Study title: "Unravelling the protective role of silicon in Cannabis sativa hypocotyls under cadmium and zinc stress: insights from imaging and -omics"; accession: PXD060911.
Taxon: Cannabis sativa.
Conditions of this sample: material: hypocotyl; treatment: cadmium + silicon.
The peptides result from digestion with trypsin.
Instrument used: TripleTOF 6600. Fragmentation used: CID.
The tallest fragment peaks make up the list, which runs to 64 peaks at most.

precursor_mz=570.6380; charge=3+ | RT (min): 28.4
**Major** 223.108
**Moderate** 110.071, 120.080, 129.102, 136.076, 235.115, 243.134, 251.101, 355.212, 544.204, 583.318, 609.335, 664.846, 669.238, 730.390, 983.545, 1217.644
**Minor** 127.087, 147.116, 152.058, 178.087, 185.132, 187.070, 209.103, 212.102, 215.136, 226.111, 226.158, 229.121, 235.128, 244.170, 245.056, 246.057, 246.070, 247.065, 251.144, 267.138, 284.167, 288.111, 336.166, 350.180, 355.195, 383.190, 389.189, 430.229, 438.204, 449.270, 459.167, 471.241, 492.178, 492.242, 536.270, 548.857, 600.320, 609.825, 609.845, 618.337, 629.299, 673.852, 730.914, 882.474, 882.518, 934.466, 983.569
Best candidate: SYLEPHTSLVLDAHK
How sure: weak
Runners-up: SYLEPHTSIVLDAHK, weak
Neutral mass: 1708.892 Da
Identified fragments (first sequence): y2 = 284.167 | y3 = 355.212 | y5 = 583.318 | y8 = 882.518 | y9 = 983.545 | y11 = 1217.644 | y11++ = 609.335 | y12++ = 673.852 | y13++ = 730.390 | b2 = 251.101 | y1-H2O = 129.102 | y2-NH3 = 267.138 | y11-H2O++ = 600.320 | y12-H2O++ = 664.846 | a2 = 223.108 | int DA = 187.070 | int AH = 209.103 | int LE-CO = 215.136 | int PH = 235.115 | int LE = 243.134 | int PHT = 336.166 | immonium H = 110.071 | immonium Y = 136.076